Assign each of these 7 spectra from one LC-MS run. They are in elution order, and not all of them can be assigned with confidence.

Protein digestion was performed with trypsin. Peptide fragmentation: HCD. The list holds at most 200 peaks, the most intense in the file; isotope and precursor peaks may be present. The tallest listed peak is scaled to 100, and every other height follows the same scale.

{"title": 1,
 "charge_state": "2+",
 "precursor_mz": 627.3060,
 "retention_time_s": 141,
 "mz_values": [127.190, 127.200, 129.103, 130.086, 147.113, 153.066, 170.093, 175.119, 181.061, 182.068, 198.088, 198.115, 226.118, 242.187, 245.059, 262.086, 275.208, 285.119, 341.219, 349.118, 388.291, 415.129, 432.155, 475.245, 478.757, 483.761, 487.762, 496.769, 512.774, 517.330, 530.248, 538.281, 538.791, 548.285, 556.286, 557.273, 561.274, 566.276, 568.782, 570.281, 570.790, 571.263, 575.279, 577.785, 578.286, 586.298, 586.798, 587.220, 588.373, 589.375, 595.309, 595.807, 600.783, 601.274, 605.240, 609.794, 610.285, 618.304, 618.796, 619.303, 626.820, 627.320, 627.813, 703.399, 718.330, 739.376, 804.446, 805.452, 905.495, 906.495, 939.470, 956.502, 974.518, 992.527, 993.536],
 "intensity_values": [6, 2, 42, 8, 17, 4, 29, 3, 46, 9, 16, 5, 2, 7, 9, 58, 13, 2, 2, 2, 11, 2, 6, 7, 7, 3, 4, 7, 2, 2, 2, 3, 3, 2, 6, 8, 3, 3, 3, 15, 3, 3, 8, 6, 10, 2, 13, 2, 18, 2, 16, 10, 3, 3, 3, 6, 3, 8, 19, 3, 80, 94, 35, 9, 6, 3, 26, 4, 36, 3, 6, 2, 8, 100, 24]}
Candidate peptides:
1) NM[Oxidation]STTN[Deamidated]AELKK (prob. 99%)
Modifications: oxidation on M2 and deamidation on N6 | Monoisotopic mass: 1252.5969 Da | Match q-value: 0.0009 | Residues whose order the peaks leave open: none
Peak assignments: y1-H2O 129.103, y1-NH3 130.086, y1 147.113, b2-CH4SO 198.088, LK internal 242.187, b2-NH3 245.059, b2 262.086, y2 275.208, b3-CH4SO 285.119, b3 349.118, y3 388.291, b4-H2O 432.155, y9-H2O^2+ 487.762, y9^2+ 496.769, y4 517.330, y10-H2O^2+ 561.274, y10^2+ 570.281, y5 588.373, y5 13C 589.375, p-CH4SO^2+ 595.309, p-CH4SO^2+ 13C 595.807, p-H2O^2+ 618.304, p-NH3^2+ 618.796, p-NH3^2+ 13C 619.303, y6 703.399, y7 804.446, y7 13C 805.452, y8 905.495, y8 13C 906.495, y9-H2O 974.518, y9 992.527, y9 13C 993.536

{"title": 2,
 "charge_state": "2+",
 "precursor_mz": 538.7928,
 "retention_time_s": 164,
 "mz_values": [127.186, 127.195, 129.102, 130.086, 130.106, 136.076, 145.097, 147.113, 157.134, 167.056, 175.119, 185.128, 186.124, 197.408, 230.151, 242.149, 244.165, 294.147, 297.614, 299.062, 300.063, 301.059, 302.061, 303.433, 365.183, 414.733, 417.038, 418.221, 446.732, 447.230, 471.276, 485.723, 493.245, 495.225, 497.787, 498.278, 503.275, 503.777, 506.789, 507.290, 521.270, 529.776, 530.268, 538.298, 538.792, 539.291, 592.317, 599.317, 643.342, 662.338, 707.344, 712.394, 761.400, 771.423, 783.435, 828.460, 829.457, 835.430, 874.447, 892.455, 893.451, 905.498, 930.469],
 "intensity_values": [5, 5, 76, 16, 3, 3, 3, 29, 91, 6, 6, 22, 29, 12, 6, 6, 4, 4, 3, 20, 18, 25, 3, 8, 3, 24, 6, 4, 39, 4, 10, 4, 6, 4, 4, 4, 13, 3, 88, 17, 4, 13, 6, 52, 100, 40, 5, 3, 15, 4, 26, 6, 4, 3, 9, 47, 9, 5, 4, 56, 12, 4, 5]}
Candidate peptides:
1) AIGKDVQAM[Oxidation]K (prob. 99%)
Modifications: oxidation on M9 | Monoisotopic mass: 1075.5696 Da | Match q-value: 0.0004 | Species: Stylophora pistillata | Residues whose order the peaks leave open: none
Peak assignments: y1-H2O 129.102, y1-NH3 130.086, y1-H2O 13C 130.106, y1 147.113, a2 157.134, b2 185.128, GK internal 186.124, y2-CH4SO 230.151, b3 242.149, y2 294.147, y3 365.183, y8-CH4SO^2+ 414.733, y7^2+ 418.221, y8^2+ 446.732, y8^2+ 13C 447.230, y9-CH4SO^2+ 471.276, y4 493.245, y9^2+ 503.275, y9^2+ 13C 503.777, p-CH4SO^2+ 506.789, p-CH4SO^2+ 13C 507.290, p^2+ 538.792, p^2+ 13C 539.291, y5 592.317, y6-CH4SO 643.342, y6 707.344, b7 712.394, b8 783.435, y8-CH4SO 828.460, y8-CH4SO 13C 829.457, y7 835.430, y8-H2O 874.447, y8 892.455, y8 13C 893.451, b9 930.469

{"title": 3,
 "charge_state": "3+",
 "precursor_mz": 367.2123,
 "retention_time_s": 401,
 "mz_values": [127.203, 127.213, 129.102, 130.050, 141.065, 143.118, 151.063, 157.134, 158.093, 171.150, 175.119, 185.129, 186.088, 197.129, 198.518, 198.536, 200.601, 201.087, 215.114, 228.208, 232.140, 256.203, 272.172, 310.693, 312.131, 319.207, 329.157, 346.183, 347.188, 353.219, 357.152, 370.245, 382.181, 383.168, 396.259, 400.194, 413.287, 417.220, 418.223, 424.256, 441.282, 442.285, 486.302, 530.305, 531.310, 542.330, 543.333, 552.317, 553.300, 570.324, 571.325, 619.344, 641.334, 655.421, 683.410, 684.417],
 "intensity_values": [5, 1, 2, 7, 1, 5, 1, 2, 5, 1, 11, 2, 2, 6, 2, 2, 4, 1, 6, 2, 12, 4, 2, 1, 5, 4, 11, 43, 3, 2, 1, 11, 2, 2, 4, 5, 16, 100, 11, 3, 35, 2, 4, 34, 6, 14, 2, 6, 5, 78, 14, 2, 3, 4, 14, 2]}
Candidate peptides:
1) K[Methyl]LNAELANGR (prob. 45%)
2) K[Methyl]LNAEIANGR (prob. 45%)
These differ only by I and L, which have the same mass.
Peak assignments (first sequence): LA-CO internal 157.134, y1-NH3 158.093, y1 175.119, LA internal 185.129, NA internal 186.088, y4-NH3^2+ 200.601, AE internal 201.087, y2-NH3 215.114, a2 228.208, y2 232.140, b2 256.203, y3-NH3 329.157, y3 346.183, y3 13C 347.188, b3-NH3 353.219, b3 370.245, y4-NH3 400.194, a4 413.287, y4 417.220, y4 13C 418.223, b4-NH3 424.256, b4 441.282, b4 13C 442.285, y5 530.305, y5 13C 531.310, a5 542.330, a5 13C 543.333, b5-H2O 552.317, b5-NH3 553.300, b5 570.324, b5 13C 571.325, y6-H2O 641.334, b6 683.410, b6 13C 684.417

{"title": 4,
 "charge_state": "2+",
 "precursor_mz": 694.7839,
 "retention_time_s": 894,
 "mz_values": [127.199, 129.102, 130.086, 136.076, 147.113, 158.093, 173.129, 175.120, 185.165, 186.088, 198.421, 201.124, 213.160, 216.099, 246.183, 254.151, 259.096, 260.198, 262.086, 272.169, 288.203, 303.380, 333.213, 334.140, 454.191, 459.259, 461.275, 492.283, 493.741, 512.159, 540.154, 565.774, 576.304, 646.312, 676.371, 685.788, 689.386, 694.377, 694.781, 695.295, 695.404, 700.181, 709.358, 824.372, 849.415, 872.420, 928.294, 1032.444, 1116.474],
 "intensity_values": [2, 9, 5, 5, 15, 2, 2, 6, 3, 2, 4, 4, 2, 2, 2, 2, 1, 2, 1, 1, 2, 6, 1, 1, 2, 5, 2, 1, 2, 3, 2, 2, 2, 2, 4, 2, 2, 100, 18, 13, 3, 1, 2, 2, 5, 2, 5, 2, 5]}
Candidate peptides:
1) C[Pyro-carbamidomethyl]DSGHC[Carbamidomethyl]IDQSVK (prob. 75%)
Peak assignments: y1-H2O 129.102, y1-NH3 130.086, y1 147.113, y2 246.183, y3 333.213, y4 461.275, y8^2+ 493.741, a5 512.159, b5 540.154, y10^2+ 565.774, y5 576.304, p-H2O^2+ 685.788, y6 689.386, p^2+ 694.781, b6 700.181, y7 849.415, b8 928.294

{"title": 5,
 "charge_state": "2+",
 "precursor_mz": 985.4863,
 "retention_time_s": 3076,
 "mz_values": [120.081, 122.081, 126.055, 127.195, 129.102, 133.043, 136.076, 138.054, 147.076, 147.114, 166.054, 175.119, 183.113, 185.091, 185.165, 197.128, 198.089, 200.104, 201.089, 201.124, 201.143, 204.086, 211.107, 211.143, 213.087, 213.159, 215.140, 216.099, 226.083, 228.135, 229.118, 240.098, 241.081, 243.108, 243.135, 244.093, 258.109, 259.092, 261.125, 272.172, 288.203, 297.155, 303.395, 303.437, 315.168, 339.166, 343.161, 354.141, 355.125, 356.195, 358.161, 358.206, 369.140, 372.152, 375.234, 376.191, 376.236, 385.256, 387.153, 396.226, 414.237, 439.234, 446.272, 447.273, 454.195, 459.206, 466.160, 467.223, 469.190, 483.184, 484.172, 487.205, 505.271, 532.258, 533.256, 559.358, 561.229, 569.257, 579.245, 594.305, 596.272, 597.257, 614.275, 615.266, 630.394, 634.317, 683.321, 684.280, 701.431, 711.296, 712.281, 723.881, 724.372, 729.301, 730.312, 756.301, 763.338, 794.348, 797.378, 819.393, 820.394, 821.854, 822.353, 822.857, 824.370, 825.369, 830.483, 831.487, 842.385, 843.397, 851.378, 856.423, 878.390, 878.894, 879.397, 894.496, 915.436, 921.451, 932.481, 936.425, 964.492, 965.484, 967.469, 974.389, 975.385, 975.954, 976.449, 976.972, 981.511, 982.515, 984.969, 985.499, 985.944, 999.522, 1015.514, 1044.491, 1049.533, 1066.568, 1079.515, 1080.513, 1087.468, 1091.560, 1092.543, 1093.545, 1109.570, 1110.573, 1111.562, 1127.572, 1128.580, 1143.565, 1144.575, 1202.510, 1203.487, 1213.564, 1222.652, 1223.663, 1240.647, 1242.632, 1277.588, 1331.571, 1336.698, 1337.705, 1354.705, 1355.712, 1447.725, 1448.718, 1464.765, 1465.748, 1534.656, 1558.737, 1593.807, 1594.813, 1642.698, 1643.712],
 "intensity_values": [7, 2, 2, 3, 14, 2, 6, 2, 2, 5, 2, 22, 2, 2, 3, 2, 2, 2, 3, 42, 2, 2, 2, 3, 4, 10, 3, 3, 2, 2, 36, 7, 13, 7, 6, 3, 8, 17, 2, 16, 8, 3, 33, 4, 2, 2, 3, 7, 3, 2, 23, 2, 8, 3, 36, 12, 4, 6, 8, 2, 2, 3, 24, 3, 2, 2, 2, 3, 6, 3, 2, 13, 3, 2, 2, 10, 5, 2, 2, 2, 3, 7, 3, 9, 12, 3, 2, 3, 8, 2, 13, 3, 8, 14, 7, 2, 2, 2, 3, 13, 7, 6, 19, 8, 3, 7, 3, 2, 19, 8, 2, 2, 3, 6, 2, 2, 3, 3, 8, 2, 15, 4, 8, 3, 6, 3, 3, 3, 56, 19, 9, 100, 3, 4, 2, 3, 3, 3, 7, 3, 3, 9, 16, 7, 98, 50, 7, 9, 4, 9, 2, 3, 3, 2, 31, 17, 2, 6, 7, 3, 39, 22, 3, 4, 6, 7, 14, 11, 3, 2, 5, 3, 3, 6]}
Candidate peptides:
1) AENGGGQLVVENTAEDPLR at M+1 (prob. 70%)
Peak assignments: y1 175.119, b2 201.089, y2 288.203, b4-H2O 354.141, b4-NH3 355.125, b4 372.152, y3 385.256, y9 1044.491, y10 1143.565, y10 13C 1144.575, y11 1242.632, y12 1355.712

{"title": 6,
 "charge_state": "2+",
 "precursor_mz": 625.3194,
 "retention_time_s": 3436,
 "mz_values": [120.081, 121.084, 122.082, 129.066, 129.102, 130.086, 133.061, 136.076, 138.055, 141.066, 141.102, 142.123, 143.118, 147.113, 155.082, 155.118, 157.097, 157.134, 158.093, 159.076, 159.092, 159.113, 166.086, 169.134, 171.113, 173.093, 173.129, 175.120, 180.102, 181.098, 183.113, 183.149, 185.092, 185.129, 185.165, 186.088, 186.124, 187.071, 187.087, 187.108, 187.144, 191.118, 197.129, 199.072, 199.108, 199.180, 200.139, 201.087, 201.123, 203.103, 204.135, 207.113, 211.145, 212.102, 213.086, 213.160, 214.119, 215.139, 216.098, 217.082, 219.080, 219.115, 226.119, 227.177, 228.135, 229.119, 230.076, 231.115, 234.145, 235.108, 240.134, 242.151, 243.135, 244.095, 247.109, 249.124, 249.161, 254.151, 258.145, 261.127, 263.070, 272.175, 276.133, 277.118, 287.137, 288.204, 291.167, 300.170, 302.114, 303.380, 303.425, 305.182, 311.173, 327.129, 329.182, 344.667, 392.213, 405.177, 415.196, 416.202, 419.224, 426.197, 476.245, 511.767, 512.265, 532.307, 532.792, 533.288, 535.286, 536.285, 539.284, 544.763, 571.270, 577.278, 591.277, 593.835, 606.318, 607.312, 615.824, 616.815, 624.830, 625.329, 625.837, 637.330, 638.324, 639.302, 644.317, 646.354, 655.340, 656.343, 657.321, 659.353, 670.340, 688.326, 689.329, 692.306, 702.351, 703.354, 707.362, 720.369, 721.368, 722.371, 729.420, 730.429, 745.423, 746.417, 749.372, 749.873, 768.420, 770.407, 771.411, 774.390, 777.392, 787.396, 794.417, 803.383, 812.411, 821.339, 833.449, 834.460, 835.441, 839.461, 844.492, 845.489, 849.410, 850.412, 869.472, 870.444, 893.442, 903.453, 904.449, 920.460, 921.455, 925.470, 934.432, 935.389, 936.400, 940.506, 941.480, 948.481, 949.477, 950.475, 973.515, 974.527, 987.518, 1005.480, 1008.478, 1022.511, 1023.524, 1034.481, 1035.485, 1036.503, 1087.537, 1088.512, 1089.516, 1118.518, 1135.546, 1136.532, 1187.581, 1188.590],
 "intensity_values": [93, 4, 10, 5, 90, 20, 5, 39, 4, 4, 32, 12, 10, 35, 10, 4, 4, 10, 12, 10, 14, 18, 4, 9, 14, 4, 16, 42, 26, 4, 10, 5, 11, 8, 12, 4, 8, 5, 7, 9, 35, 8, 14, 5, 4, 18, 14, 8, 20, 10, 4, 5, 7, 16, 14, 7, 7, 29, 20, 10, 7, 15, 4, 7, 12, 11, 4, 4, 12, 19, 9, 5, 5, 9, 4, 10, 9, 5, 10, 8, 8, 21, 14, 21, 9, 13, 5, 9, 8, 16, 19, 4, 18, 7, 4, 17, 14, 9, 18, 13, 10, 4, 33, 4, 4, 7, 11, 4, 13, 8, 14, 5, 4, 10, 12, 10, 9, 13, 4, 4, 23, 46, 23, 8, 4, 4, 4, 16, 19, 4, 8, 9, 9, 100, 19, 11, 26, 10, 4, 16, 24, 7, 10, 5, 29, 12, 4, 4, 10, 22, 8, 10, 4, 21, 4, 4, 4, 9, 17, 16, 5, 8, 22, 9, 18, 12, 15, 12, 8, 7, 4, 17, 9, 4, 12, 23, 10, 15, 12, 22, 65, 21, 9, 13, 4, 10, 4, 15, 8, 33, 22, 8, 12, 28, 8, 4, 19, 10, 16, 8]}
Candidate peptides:
1) ITNAFYFTGSK at M+1 (prob. 99%)
Modifications: none | Monoisotopic mass: 1247.6186 Da | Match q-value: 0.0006 | Residues whose order the peaks leave open: none
Peak assignments: immonium F 120.081, immonium F 13C 121.084, y1-H2O 129.102, y1-NH3 130.086, immonium Y 136.076, y1 147.113, a2 187.144, b2-H2O 197.129, b2 215.139, y2 234.145, TNA internal 287.137, y3 291.167, b3-H2O 311.173, b3 329.182, y4 392.213, y5 539.284, p-H2O^2+ 615.824, y6 702.351, y6 13C 703.354, y7 849.410, y7 13C 850.412, y8 920.460, y9 1034.481, y9 13C 1035.485, y10-NH3 1118.518, y10 1135.546

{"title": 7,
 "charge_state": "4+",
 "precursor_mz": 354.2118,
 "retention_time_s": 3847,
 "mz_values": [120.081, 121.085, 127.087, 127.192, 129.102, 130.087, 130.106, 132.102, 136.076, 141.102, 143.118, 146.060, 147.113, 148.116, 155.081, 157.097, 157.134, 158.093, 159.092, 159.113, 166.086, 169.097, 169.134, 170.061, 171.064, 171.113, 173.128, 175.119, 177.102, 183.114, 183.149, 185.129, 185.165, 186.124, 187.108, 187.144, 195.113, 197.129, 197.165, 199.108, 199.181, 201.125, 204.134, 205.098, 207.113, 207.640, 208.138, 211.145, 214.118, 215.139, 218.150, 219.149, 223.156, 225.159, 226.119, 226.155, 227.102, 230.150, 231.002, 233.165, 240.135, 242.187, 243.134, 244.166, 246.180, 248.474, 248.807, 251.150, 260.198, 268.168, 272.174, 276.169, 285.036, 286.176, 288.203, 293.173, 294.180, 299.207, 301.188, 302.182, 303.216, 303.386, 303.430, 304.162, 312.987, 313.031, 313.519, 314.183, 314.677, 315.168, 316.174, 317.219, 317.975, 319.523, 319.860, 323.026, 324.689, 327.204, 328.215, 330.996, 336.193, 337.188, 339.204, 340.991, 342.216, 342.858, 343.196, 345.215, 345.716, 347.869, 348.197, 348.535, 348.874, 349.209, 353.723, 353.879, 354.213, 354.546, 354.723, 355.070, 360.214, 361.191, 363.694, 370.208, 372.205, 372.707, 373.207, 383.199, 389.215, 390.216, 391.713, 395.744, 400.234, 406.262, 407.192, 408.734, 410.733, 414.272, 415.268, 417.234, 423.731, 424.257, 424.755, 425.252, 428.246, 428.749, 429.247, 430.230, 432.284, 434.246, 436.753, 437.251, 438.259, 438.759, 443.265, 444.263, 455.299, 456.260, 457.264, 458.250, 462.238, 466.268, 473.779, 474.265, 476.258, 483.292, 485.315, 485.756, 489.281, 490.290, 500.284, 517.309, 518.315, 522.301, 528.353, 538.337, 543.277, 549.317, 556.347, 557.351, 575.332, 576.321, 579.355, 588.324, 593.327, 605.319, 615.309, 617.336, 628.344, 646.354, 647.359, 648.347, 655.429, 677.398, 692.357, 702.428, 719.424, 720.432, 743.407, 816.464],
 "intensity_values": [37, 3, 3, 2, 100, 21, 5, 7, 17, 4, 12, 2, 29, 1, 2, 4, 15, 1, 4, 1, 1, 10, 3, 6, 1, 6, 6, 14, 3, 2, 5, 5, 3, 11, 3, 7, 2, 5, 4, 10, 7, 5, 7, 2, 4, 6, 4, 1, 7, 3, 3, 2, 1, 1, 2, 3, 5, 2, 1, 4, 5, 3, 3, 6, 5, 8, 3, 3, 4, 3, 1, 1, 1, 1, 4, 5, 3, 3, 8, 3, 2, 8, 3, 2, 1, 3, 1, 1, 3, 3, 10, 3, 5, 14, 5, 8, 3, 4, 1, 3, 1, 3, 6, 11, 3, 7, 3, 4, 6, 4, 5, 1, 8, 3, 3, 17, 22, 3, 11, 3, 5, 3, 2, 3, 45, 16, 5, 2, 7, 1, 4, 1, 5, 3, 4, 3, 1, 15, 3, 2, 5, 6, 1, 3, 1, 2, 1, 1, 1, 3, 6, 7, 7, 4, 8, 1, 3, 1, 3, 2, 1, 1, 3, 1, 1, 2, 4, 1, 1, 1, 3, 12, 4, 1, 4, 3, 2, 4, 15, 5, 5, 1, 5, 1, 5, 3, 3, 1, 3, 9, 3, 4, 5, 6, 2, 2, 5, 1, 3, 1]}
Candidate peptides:
1) TKGGVLLPEKGQGK at M+2 (prob. 99%)
Modifications: none | Monoisotopic mass: 1410.8195 Da | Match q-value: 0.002 | Species: Stylophora pistillata | Residues whose order the peaks leave open: T1-K2, G3-V5, G11-Q12
Peak assignments: y1-H2O 129.102, y1-NH3 130.087, y1-H2O 13C 130.106, y1 147.113, y1 13C 148.116, y2-H2O 186.124, y2-NH3 187.108, y4^2+ 195.113, y2 204.134, GGV internal 214.118, b2 230.150, y7^3+ 248.474, y7^3+ 13C 248.807, y3-H2O 314.183, y6-H2O^2+ 314.677, y3-NH3 315.168, GGVL internal 327.204, KGGV internal 342.216, y7-NH3^2+ 363.694, y7^2+ 372.205, y7^2+ 13C 372.707, y7^2+ 13C2 373.207, y4 389.215, y4 13C 390.216, a5 415.268, b5-H2O 425.252, y8^2+ 428.749, y8^2+ 13C 429.247, b5 443.265, y5-NH3 500.284, y5 517.309, y5 13C 518.315, a6 528.353, b6-H2O 538.337, b6 556.347, b6 13C 557.351, y6-H2O 628.344, y6 646.354, y6 13C 647.359, y7 743.407